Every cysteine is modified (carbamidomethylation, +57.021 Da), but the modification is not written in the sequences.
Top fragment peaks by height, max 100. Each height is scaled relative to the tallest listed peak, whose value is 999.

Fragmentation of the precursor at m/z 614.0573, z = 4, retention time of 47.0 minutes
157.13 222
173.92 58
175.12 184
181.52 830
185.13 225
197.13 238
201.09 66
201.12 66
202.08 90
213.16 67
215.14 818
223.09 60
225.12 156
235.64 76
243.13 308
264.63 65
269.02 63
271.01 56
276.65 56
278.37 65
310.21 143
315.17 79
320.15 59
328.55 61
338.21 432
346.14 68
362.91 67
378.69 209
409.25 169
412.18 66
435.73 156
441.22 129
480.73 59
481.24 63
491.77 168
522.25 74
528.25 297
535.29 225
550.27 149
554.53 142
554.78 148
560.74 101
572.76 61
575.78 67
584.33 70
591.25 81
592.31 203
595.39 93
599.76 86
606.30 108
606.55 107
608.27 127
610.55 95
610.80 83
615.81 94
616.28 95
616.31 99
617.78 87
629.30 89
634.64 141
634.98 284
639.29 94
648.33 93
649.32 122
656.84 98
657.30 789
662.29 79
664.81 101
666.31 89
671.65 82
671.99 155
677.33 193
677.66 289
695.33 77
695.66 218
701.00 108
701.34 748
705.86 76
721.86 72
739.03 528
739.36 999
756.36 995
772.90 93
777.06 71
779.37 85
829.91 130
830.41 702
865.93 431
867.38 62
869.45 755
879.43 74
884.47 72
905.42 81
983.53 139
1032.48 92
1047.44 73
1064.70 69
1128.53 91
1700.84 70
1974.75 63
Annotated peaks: 175.12 -> y1 +R | 441.22 -> y3 +HE | 528.25 -> y4 +S | 264.63 -> y4++ | 657.30 -> y5 +E | 756.36 -> y6 +V | 378.69 -> y6++ | 869.45 -> y7 +L | 491.77 -> y8++ +L | 535.29 -> y9++ +S | 592.31 -> y10++ +N | 243.13 -> b2 +EL | 639.29 -> y5-H2O | 320.15 -> y5-H2O++ | 225.12 -> b2-H2O | 338.21 -> b3-H2O | 409.25 -> b4-H2O | 215.14 -> a2 | 315.17 -> int NSL
Peptide call: ELLAERWDEQNSLLVESHER
Assignment confidence: 0.99
Mods: none
Molecular formula: C105H165N31O37
Precursor error: +0.7 ppm
Backbone bonds with an ion: 10 of 19
From protein: Uncharacterized protein (CHLRE_04g217914v5, A0A2K3DTF4)
Location: 761-780
Taxon: Chlamydomonas reinhardtii

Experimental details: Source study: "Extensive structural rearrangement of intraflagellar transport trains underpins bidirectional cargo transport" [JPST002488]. Source species: Chlamydomonas reinhardtii. Experimental condition: strain: CC-4422 (dhc1b-3, mt+); genotype: dhc1b-3 temperature-sensitive dynein-2 heavy chain mutant; material: cilia; treatment: 34 °C for 10 hours, in situ DSSO cross-linking; medium: Tris-acetate-phosphate (TAP); extract: DSSO cross-linked peptides, size exclusion chromatography fraction; fraction: SEC C4. For digestion, trypsin was used. Recorded on Orbitrap Eclipse.